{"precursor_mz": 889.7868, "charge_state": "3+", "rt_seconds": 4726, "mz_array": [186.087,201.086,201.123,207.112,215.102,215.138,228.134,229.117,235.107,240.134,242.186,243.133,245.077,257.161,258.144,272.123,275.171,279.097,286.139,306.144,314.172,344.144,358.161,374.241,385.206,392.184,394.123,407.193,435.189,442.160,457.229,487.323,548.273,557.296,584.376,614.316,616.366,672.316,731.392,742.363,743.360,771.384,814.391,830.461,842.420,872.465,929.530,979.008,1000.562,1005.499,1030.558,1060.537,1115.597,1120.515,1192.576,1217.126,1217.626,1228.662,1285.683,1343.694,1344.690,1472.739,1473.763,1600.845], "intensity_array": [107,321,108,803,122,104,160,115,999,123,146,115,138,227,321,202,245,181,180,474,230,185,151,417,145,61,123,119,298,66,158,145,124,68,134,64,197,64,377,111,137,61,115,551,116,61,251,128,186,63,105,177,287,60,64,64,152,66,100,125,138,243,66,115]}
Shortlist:
1) YAAELYDVAAKEDIDAVVDEIVQK, 99%
Formula: C119H187N27O42
Explained intensity: 84%
Order not fixed by the main ion series: Y1-A2, D7-A10, Q23-K24
Fragment annotation: 201.086: int(AE), 201.123: int(DI-28), 207.112: a2, 215.102: int(DV), 215.138: int(EL-28), 228.134: int(VQ), 229.117: int(DI), 235.107: b2, 243.133: int(EL), 245.077: int(ED), 257.161: y2-18, 258.144: y2-17, 272.123: int(AAE), 275.171: y2, 279.097: int(YD), 286.139: int(DVA), 306.144: b3, 314.172: int(AEL), 344.144: int(DID), 358.161: int(EDI), 374.241: y3, 385.206: int(AAEL), 392.184: int(LYD), 407.193: a4, 435.189: b4, 457.229: int(VDEI), 487.323: y4, 548.273: b5, 616.366: y5, 731.392: y6, 830.461: y7, 929.530: y8, 979.008: y18^2, 1000.562: y9, 1060.537: y19^2, 1115.597: y10, 1217.126: y22^2, 1217.626: y22^2+i, 1228.662: y11, 1343.694: y12, 1344.690: y12+i, 1472.739: y13, 1600.845: y14

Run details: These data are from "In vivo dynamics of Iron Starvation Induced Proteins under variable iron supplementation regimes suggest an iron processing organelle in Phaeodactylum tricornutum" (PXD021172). The sample was prepared from Phaeodactylum tricornutum. Experimental condition: material: cells. enzyme=trypsin. The spectra were recorded on Q Exactive Plus.